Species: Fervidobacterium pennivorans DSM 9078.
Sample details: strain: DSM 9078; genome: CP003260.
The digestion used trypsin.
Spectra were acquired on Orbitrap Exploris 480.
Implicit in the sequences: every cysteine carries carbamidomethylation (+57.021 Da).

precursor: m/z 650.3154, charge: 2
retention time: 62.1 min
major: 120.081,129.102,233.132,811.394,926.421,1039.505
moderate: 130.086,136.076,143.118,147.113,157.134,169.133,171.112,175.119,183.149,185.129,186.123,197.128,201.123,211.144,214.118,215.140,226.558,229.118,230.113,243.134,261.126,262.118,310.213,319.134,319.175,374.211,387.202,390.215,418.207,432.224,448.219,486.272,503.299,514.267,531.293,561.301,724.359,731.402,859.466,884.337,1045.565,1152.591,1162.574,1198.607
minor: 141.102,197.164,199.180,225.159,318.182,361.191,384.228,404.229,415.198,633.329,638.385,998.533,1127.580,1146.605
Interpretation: M(ox)LIDSYLESGR, confident, 99%
Precursor error: -1.1 ppm
Matched intensity: 37%
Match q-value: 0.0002
Protein match: Phosphomannomutase (Ferpe_0261, H9UA64)
Residues: 270-280
Protein's organism: Fervidobacterium pennivorans
Ions assigned: 136.076 -> Imm-Y; 175.119 -> y1; 197.128 -> b2-CH4SO; 233.132 -> a2; 261.126 -> b2; 310.213 -> b3-CH4SO; 319.175 -> y3; 374.211 -> b3; 448.219 -> y4; 561.301 -> y5; 724.359 -> y6; 811.394 -> y7; 926.421 -> y8; 1039.505 -> y9; 1152.591 -> y10
Probably mixed in: KIADPIIAEGFKDQYLK, charge 3, m/z 650.36; its peaks: 147.113 -> y1; 638.385 -> b6; 998.533 -> y8; 1127.580 -> y9; 1198.607 -> y10